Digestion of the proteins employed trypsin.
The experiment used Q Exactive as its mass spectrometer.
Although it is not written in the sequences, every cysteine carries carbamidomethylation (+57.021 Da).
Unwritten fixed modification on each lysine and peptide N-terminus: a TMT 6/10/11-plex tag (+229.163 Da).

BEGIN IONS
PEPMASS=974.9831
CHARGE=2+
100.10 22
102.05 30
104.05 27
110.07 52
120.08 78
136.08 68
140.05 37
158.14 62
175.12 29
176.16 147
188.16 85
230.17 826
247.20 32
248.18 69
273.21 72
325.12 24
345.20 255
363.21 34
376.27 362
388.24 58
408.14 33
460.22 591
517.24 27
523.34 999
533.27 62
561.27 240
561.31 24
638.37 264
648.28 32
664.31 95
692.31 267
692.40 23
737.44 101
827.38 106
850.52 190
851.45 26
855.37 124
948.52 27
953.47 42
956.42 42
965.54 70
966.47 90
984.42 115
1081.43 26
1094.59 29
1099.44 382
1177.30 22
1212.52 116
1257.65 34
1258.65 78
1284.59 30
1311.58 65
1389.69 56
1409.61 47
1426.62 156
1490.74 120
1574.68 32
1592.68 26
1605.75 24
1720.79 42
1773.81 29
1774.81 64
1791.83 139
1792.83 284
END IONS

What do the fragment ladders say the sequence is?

Neutral precursor mass: 1947.952 Da, from m/z 974.9831 at charge 2+.

Take water plus a proton (19.018) as the start and read the y series from the C-terminus:
y1 376.27: +357.25 = K(+229.16)
y2 523.34: +147.07 = F
y3 638.37: +115.03 = D
y4 737.44: +99.07 = V
y5 850.52: +113.08 = L/I
y6 965.54: +115.02 = D
y7 1094.59: +129.05 = E
y8 1257.65: +163.06 = Y
Between the last y ion and the whole peptide (MH+): 691.31 = a gap of unknown composition

b series, read from the N-terminus, starting from a proton (1.007):
b1 345.20: +344.19 = D with the terminal +229.16
b2 460.22: +115.02 = D
b3 561.27: +101.05 = T
b4 692.31: +131.04 = M
b5 855.37: +163.06 = Y
b6 984.42: +129.05 = E
b7 1099.44: +115.02 = D
b8 1212.52: +113.08 = L/I
b9 1311.58: +99.06 = V
b10 1426.62: +115.04 = D
Last b ion to whole peptide (MH+, less water): 504.33 = perhaps F + K(+229.16) (order unknown)

Calculated mass 1947.954 Da; matched peptide DDTMYEDLVDFK. The steps do not tell L from I, so the letters chosen there are not shown by the ladders.

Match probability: 99%
Labelled peaks: [(376.27, "y1"), (523.34, "y2"), (638.37, "y3"), (737.44, "y4"), (850.52, "y5"), (965.54, "y6"), (1094.59, "y7"), (1257.65, "y8"), (345.20, "b1"), (460.22, "b2"), (561.27, "b3"), (692.31, "b4"), (855.37, "b5"), (984.42, "b6"), (1099.44, "b7"), (1212.52, "b8"), (1311.58, "b9"), (1426.62, "b10"), (948.52, "y6-NH3"), (1081.43, "b7-H2O"), (533.27, "a3"), (664.31, "a4"), (827.38, "a5"), (956.42, "a6"), (966.47, "precursor-NH3^2"), (408.14, "int. YED"), (102.05, "Imm-E"), (104.05, "Imm-M"), (120.08, "Imm-F"), (136.08, "Imm-Y"), (230.17, "intact tag")]